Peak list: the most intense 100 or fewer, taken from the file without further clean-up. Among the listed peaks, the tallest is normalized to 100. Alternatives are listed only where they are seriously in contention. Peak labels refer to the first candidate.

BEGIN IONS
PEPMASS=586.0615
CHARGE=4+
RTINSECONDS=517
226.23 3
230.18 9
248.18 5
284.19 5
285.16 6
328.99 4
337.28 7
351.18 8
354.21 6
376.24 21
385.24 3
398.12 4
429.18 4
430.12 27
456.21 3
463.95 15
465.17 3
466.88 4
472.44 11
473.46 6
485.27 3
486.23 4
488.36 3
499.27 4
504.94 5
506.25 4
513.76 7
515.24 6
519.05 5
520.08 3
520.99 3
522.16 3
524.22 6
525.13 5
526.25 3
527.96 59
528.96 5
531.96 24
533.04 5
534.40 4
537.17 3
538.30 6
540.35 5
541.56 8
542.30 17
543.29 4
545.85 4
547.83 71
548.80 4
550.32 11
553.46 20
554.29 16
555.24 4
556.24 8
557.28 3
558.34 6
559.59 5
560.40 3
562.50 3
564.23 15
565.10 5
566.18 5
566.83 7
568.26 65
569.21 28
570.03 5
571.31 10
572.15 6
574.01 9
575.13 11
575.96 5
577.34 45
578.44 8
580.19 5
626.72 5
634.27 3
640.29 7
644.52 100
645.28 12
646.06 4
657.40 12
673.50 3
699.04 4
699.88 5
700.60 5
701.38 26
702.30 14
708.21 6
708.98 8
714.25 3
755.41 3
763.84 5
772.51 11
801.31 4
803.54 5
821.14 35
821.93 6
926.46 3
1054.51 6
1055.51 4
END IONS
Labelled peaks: y12³⁺ 430.12 | b6²⁺ 463.95 | b7²⁺ 527.96 | y10²⁺ 531.96 | b3 538.30 | y15³⁺ 547.83 | y5-H2O 564.23 | y5-H2O iso1 565.10 | y12²⁺ 644.52 | b4 701.38 | b4 iso1 702.30 | y15²⁺ 821.14 | b6 926.46 | b7 1054.51 | b7 iso1 1055.51
What it could be:
#1 (tmt)-HNGYPQQPQPSPAQRPGPR: fairly confident, 90%
Mods: a TMT 6/10/11-plex tag on the N-terminus
Molecular formula: C99[13C]4H158N33[15N]O29
Calculated mass: 2340.2038 Da
Precursor mass error: +5.6 ppm
Bond coverage: 5 of 18
From protein: Kinesin-like protein KIF1C (Kif1c, O35071)
Location: 1056-1074
Observed mass: 2340.217 Da

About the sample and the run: The sample analysed here came from Mus musculus. The proteins were cleaved with trypsin. Spectra were acquired by CID fragmentation; the instrument was LTQ Orbitrap Velos. Fragment masses are of low resolution, good to about 0.5 m/z.